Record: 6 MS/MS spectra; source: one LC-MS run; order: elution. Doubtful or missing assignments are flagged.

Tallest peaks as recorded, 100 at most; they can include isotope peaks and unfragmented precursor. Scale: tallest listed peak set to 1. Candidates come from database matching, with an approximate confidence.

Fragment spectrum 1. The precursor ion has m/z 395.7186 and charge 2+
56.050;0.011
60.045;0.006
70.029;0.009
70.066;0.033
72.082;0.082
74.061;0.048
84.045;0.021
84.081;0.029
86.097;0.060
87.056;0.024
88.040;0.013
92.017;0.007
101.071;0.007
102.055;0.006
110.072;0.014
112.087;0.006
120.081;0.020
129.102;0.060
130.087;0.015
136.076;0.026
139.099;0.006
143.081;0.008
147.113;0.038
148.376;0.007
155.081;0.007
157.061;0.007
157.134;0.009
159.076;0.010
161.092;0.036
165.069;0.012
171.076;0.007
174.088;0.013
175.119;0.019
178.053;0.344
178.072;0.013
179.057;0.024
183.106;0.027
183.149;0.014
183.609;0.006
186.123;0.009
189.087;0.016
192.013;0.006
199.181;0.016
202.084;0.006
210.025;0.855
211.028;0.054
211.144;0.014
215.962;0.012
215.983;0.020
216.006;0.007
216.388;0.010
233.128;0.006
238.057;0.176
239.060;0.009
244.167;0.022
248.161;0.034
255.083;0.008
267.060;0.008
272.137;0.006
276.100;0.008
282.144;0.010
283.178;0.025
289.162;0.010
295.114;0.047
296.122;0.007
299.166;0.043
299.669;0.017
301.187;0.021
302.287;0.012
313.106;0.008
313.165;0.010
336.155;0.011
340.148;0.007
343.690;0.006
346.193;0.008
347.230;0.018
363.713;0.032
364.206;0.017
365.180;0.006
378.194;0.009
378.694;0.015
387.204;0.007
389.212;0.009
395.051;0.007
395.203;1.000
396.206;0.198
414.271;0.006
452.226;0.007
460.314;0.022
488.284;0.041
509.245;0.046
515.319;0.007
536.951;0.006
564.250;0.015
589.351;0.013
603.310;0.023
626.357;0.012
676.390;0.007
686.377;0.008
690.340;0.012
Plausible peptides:
* NSELVTK (confidence 85%)
Modifications: none; Elemental formula: C33H59N9O13; Calculated monoisotopic mass: 789.4232 Da; Intensity explained: 12%; Cleavages seen: 6 of 6; Specificity: one end was not made by the enzyme; Order taken from the database: none
Annotation: 60.045 = imm(S) | 72.082 = imm(V) | 74.061 = imm(T) | 84.045 = imm(E-H2O) | 84.081 = imm(K-NH3) | 86.097 = imm(L/I) | 87.056 = a1 | 102.055 = imm(E) | 129.102 = y1-H2O | 130.087 = y1-NH3 | 147.113 = y1 | 174.088 = a2 | 202.084 = b2 | 248.161 = y2 | 347.230 = y3 | 387.204 = precursor-NH3^2 | 460.314 = y4 | 589.351 = y5 | 676.390 = y6

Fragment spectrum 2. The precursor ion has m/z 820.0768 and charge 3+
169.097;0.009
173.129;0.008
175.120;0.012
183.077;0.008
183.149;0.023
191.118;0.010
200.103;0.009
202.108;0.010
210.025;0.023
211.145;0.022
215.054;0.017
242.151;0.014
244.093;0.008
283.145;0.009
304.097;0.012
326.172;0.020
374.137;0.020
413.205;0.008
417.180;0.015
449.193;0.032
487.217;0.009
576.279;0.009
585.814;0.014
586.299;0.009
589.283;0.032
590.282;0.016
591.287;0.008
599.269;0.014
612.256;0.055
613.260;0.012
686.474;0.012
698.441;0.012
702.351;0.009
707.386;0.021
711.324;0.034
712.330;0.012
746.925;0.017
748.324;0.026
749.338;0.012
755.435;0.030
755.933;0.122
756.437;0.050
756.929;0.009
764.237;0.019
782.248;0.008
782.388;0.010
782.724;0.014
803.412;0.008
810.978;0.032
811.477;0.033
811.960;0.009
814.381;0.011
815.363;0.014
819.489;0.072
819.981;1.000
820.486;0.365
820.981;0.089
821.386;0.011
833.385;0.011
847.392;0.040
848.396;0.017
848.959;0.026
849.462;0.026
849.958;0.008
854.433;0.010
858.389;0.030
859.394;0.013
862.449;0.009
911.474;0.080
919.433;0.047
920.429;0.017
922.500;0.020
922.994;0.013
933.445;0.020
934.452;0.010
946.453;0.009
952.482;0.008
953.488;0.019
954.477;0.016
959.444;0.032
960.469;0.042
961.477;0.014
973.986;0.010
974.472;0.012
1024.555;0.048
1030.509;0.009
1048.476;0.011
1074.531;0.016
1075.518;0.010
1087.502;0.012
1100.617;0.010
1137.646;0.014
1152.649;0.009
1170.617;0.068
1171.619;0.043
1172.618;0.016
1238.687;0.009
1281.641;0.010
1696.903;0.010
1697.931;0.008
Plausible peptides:
* VDPLDSTSTMLQPLIVGDEHYK (confidence 90%)
Modifications: none; Elemental formula: C108H172N26O37S; Calculated monoisotopic mass: 2457.2097 Da; Intensity explained: 9%; Cleavages seen: 6 of 21; Specificity: one end was not made by the enzyme; Order taken from the database: V1-S8, T9-Q12, P13-L14, G17-D18, E19-K22
Annotation: 576.279 = y4 | 585.814 = y10^2 | 748.324 = y6 | 815.363 = b8 | 847.392 = y7 | 848.396 = y7 13C | 960.469 = y8 | 961.477 = y8 13C | 1170.617 = y10 | 1171.619 = y10 13C | 1172.618 = y10 13C2 | 1281.641 = y11-NH3

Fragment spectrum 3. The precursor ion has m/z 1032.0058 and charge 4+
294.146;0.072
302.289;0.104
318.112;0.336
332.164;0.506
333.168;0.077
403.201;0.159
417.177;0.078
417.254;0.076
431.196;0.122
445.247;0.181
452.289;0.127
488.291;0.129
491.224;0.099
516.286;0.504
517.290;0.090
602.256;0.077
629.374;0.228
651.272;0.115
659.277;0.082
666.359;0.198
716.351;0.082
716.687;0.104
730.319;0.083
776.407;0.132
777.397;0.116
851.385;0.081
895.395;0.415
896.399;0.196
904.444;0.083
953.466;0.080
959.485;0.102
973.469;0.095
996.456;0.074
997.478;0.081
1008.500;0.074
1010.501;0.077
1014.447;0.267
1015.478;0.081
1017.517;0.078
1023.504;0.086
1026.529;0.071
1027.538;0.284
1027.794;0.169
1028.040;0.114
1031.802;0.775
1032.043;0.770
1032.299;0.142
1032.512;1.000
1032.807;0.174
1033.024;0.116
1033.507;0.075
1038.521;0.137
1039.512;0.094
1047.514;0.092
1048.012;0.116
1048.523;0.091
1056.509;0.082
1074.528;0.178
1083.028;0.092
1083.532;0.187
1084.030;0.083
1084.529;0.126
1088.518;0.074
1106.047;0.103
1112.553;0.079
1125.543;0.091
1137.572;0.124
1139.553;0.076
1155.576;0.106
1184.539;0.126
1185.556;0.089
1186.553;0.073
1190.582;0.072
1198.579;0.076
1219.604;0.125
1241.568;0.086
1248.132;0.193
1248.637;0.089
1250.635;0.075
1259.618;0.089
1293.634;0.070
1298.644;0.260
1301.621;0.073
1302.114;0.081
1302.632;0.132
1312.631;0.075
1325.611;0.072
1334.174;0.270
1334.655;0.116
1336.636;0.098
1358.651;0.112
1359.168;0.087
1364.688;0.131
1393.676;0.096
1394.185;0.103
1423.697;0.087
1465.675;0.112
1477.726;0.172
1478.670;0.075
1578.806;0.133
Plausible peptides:
* LAM[Oxidation]LAIMGEM[Dioxidation]VQEKLTGQTAIEQLTSGHLSPFGDGQGAF (confidence 30%)
* LAM[Oxidation]LAIM[Dioxidation]GEMVQEKLTGQTAIEQLTSGHLSPFGDGQGAF (confidence 5%)
Too few site-determining ions to place the modification firmly.
Annotation (best match): 294.146 = y3 | 318.112 = internal MGE | 332.164 = b3 | 333.168 = b3 13C | 403.201 = internal AM[Oxidation]LA | 417.177 = internal PFGD | 417.254 = a4 | 431.196 = internal IMGE | 445.247 = b4 | 452.289 = b5-CH4SO | 488.291 = a5 | 516.286 = b5 | 517.290 = b5 13C | 602.256 = internal PFGDGQ | 629.374 = b6 | 651.272 = y7 | 730.319 = y15-H2O^2 | 851.385 = y17-NH3^2 | 895.395 = y9 | 896.399 = y9 13C | 904.444 = b16^2 | 1038.521 = b19-H2O^2 | 1047.514 = b19^2 | 1048.012 = b19^2 13C | 1048.523 = b19^2 13C2 | 1074.528 = b20-NH3^2 | 1083.028 = b20^2 | 1083.532 = b20^2 13C | 1084.030 = b20^2 13C2 | 1084.529 = b20^2 13C3 | 1190.582 = b11-H2O | 1259.618 = b23-NH3^2 | 1336.636 = b12 | 1465.675 = b13

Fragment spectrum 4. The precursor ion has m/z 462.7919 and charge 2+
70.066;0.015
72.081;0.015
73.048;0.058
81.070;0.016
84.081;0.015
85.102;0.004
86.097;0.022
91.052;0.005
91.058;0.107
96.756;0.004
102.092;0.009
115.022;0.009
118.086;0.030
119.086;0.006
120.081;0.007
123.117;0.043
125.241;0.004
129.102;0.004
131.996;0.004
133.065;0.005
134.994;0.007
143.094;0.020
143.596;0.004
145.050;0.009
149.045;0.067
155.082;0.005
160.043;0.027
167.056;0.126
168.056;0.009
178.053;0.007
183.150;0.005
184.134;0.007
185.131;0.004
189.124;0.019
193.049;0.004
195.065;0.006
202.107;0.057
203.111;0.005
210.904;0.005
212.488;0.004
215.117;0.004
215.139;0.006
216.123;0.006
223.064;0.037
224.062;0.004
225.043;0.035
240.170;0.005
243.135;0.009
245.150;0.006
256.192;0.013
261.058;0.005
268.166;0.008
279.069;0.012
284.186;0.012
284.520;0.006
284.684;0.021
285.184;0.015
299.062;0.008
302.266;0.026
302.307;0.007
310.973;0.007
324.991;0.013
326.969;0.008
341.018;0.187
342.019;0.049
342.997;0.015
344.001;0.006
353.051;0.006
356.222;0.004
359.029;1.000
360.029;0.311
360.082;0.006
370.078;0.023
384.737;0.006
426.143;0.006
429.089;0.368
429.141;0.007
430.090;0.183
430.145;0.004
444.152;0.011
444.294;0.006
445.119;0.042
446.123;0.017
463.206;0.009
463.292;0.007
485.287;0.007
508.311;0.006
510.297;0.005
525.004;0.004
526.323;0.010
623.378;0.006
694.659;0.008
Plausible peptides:
* ELLLGPLAV (confidence 60%)
Annotation: 70.066 = imm(P) | 72.081 = imm(V) | 86.097 = imm(L/I) | 118.086 = y1 | 189.124 = y2 | 215.139 = a2 | 243.135 = b2 | 356.222 = b3 | 508.311 = b5-H2O | 526.323 = b5 | 623.378 = b6

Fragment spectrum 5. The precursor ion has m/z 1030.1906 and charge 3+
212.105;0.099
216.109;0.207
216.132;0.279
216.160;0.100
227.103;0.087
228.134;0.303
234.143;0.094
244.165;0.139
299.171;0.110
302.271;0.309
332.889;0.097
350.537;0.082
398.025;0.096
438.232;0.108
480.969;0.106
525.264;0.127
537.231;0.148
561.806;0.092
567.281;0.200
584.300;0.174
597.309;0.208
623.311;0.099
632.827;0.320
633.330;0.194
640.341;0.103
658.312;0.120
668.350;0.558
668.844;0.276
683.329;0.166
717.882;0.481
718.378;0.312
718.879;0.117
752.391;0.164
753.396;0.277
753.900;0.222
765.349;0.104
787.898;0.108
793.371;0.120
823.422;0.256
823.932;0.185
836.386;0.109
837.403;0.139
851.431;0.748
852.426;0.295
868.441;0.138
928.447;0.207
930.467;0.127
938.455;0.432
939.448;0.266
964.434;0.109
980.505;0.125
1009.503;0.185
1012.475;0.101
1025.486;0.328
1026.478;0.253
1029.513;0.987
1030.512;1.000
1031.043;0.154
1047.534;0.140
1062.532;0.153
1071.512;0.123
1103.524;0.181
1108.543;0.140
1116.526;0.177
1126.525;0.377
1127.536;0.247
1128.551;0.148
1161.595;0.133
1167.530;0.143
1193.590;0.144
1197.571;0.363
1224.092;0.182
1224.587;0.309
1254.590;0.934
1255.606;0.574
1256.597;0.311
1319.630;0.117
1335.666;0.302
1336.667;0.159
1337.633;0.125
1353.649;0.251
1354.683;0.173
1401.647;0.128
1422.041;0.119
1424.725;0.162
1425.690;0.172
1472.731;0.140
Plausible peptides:
* LNLGDAPEAGALAAAVASAAVGATSSPASASGFSK as its M+1 isotope (confidence 90%)
Modifications: none; Elemental formula: C132H215N37O48; Calculated monoisotopic mass: 3086.5520 Da; Intensity explained: 34%; Cleavages seen: 17 of 34; Order taken from the database: L1-N2, L3-A6, P7-G10, L12-A13, V16-A19, P27-A28, S29-A30, G32-F33, S34-K35
Annotation: 216.132 = y2-H2O | 227.103 = internal PE | 228.134 = b2 | 234.143 = y2 | 299.171 = internal AAVG | 438.232 = y4 | 525.264 = y5 | 567.281 = b6-NH3 | 584.300 = b6 | 683.329 = y7 | 793.371 = b8-NH3 | 851.431 = y9 | 868.441 = y20-NH3^2 | 938.455 = b10 | 1009.503 = b11 | 1025.486 = y11 | 1108.543 = y12-H2O | 1126.525 = y12 | 1127.536 = y12 13C | 1193.590 = b13 | 1197.571 = y13 | 1254.590 = y14 | 1335.666 = b15 | 1336.667 = b15 13C | 1353.649 = y15 | 1424.725 = y16

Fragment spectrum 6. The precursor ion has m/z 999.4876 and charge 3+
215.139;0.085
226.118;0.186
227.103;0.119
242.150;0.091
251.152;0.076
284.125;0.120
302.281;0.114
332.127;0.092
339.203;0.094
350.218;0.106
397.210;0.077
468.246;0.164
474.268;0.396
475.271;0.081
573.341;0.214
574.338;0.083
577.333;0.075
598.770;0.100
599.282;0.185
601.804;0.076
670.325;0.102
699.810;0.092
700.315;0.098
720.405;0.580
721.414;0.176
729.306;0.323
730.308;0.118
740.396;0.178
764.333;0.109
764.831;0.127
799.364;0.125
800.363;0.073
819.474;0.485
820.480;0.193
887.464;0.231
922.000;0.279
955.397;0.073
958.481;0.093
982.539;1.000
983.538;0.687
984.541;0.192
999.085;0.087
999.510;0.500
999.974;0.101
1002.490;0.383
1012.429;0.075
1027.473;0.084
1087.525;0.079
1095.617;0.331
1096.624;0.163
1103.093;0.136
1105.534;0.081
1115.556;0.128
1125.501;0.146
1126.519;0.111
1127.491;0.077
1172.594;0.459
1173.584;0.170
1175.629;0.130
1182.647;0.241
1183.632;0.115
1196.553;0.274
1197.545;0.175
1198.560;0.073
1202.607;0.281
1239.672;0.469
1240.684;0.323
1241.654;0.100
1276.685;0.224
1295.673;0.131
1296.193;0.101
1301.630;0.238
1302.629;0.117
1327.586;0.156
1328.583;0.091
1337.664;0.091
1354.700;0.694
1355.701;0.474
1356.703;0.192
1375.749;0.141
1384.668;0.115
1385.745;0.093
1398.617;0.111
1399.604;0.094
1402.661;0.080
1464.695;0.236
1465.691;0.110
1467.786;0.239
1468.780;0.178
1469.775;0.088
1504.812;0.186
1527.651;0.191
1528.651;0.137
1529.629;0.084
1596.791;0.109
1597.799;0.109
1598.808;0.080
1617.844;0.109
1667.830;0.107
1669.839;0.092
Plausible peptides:
* SDDKGPEPEGLAMAEIDGSIYVFVGLER as its M+2 isotope (confidence 99%)
Modifications: none; Elemental formula: C131H204N32O46S; Calculated monoisotopic mass: 2993.4328 Da; Intensity explained: 57%; Cleavages seen: 17 of 27; Order taken from the database: S1-E7, P8-E9, G25-R28
Annotation: 227.103 = internal PE | 242.150 = internal GLA | 284.125 = internal GPE | 332.127 = internal MAE | 397.210 = internal PEGL | 468.246 = internal PEGLA | 474.268 = y4 | 475.271 = y4 13C | 573.341 = y5 | 598.770 = b12^2 | 599.282 = internal PEGLAM | 699.810 = b14^2 | 700.315 = b14^2 13C | 720.405 = y6 | 721.414 = y6 13C | 729.306 = b7 | 730.308 = b7 13C | 764.333 = b15^2 | 764.831 = b15^2 13C | 819.474 = y7 | 820.480 = y7 13C | 955.397 = b9 | 982.539 = y8 | 983.538 = y8 13C | 984.541 = y8 13C2 | 1012.429 = b10 | 1095.617 = y9 | 1096.624 = y9 13C | 1125.501 = b11 | 1182.647 = y10 | 1196.553 = b12 | 1239.672 = y11 | 1240.684 = y11 13C | 1327.586 = b13 | 1328.583 = b13 13C | 1337.664 = y12-NH3 | 1354.700 = y12 | 1355.701 = y12 13C | 1356.703 = y12 13C2 | 1398.617 = b14 | 1467.786 = y13 | 1468.780 = y13 13C | 1469.775 = y13 13C2 | 1527.651 = b15 | 1528.651 = b15 13C

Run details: Sample source (organism): Ectocarpus siliculosus. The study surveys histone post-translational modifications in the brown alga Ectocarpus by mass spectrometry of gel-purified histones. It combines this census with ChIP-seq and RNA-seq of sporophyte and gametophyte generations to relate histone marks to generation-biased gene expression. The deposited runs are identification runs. The proteins underwent trypsin digestion. Note that the data were acquired on Q Exactive HF-X with HCD fragmentation.